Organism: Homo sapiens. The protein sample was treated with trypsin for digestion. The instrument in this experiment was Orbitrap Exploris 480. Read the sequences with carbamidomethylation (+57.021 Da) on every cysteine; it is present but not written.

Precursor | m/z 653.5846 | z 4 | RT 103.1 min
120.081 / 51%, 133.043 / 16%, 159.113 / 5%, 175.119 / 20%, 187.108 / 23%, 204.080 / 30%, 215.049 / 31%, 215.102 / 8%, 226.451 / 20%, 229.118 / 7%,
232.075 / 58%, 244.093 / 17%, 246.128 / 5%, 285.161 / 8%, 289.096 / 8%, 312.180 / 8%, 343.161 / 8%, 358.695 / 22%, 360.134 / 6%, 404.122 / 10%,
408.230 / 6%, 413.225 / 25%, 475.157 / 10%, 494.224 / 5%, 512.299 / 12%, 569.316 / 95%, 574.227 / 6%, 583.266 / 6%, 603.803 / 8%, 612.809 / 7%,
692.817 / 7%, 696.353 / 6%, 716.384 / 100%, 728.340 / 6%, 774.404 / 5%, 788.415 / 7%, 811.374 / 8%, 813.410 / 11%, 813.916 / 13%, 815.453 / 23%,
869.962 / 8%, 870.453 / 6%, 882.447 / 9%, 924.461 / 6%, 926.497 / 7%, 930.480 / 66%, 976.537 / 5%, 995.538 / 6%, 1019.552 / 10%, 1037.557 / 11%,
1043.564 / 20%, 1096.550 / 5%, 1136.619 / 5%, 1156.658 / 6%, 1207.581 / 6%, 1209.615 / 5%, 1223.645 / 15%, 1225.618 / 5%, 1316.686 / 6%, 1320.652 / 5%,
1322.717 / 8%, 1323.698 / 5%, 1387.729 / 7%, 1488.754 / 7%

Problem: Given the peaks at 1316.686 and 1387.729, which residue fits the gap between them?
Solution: gap=71.043; residue=alanine (A); residue mass=71.037

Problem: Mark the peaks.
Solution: 120.081 = imm. F; 133.043 = imm. C(cam); 159.113 = internal VS-CO; 175.119 = y1; 187.108 = internal VS; 204.080 = a2; 215.102 = internal DV; 229.118 = internal ID; 232.075 = b2; 244.093 = internal QD; 285.161 = y5²⁺; 289.096 = internal CQ; 312.180 = y2; 343.161 = internal QDV; 358.695 = y6²⁺; 360.134 = b3; 404.122 = internal CQD; 408.230 = y7²⁺; 413.225 = y3; 475.157 = b4; 512.299 = y4; 569.316 = y5; 574.227 = b5; 603.803 = b11-H2O²⁺; 612.809 = b11²⁺; 716.384 = y6; 728.340 = b13²⁺; 813.410 = y14²⁺; 813.916 = y14²⁺+i; 815.453 = y7; 869.962 = y15²⁺; 926.497 = y16²⁺; 930.480 = y8; 1019.552 = y18²⁺; 1043.564 = y9; 1156.658 = y10; 1207.581 = b11-NH3; 1316.686 = y11; 1387.729 = y12; 1488.754 = y13

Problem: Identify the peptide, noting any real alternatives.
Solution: ACQDVSVIIHTACIIDVFGVTHR, probability 99%

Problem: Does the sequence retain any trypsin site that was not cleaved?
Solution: No, none.

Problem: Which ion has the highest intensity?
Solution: Ion: y6. m/z: 716.384. Corresponds to the last 6 residues (FGVTHR), charge 1+.

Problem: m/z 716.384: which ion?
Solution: The m/z 716.384 peak is y6, meaning the last 6 residues (FGVTHR), charge 1+.